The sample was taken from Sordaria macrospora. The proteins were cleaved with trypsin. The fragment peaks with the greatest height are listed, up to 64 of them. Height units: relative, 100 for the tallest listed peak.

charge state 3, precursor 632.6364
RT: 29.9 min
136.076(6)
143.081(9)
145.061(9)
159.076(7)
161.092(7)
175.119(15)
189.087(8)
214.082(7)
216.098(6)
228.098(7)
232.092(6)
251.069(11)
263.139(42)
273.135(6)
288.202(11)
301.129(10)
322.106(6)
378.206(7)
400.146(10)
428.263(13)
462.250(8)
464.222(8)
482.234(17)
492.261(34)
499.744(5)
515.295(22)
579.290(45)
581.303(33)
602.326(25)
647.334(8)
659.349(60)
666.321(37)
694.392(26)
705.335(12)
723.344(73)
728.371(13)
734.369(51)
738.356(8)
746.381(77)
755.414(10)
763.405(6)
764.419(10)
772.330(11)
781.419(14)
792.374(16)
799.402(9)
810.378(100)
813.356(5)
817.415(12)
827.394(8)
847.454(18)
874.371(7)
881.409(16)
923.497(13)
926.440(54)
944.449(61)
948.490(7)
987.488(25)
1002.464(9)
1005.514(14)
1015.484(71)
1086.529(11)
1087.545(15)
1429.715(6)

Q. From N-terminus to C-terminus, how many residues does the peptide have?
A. 19 residues in total.

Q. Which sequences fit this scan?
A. STGVHVLSM[+31.9898]AASGSSGM[+15.9949]LR, strong

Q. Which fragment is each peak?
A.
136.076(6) [?]
143.081(9) [int. AA]
145.061(9) [int. SG]
159.076(7) [int. TG]
161.092(7) [a2]
175.119(15) [y1]
189.087(8) [b2]
214.082(7) [int. SGS-H2O]
216.098(6) [int. ASG]
228.098(7) [b3-H2O]
232.092(6) [int. SGS]
251.069(11) [int. SM[+31.9898]]
263.139(42) [?]
273.135(6) [?]
288.202(11) [y2]
301.129(10) [?]
322.106(6) [int. SM[+31.9898]A]
378.206(7) [?]
400.146(10) [?]
428.263(13) [y4-CH4SO]
462.250(8) [?]
464.222(8) [b5-H2O]
482.234(17) [b5]
492.261(34) [y4]
499.744(5) [?]
515.295(22) [y5-CH4SO]
579.290(45) [y5]
581.303(33) [b6]
602.326(25) [y6-CH4SO]
647.334(8) [?]
659.349(60) [y7-CH4SO]
666.321(37) [y6]
694.392(26) [b7]
705.335(12) [y7-H2O]
723.344(73) [y7]
728.371(13) [?]
734.369(51) [?]
738.356(8) [?]
746.381(77) [y8-CH4SO]
755.414(10) [?]
763.405(6) [b8-H2O]
764.419(10) [?]
772.330(11) [?]
781.419(14) [b8]
792.374(16) [y8-H2O]
799.402(9) [?]
810.378(100) [y8]
813.356(5) [?]
817.415(12) [y9-CH4SO]
827.394(8) [?]
847.454(18) [?]
874.371(7) [?]
881.409(16) [y9]
923.497(13) [?]
926.440(54) [b9-H2O]
944.449(61) [b9]
948.490(7) [?]
987.488(25) [a10]
1002.464(9) [?]
1005.514(14) [?]
1015.484(71) [b10]
1086.529(11) [b11]
1087.545(15) [?]
1429.715(6) [?]

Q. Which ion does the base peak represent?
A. m/z: 810.378 | Ion: y8 | Description: the last 8 residues (SGSSGMLR), charge 1+

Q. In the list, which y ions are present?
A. y1, y2, y4, y5, y6, y7, y8 and y9.

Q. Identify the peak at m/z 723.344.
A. What appears at m/z 723.344 is y7, namely the last 7 residues (GSSGMLR), charge 1+.